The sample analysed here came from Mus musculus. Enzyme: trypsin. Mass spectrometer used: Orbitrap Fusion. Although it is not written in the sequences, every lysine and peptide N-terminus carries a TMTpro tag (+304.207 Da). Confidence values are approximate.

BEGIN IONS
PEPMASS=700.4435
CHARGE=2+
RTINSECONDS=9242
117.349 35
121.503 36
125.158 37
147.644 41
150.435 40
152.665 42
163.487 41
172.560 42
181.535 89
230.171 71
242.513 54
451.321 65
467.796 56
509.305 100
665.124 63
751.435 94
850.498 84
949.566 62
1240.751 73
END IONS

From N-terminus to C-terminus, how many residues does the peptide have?
Its length is 7 residues.

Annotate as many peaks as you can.
451.321,y1
509.305,b2
751.435,b4
850.498,b5
949.566,b6

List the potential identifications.
GFLEVVK
Estimated probability: 0.95

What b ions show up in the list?
b2, b4, b5 and b6.

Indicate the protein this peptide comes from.
E3 ubiquitin-protein ligase MIB2 (Mib2, Q8R516), residues 558 to 564.

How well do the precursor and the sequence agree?
Theory gives m/z 700.4439; the error is then -0.5 ppm.

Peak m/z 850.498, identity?
mz=850.498; ion=b5; description=the first 5 residues (GFLEV), charge 1+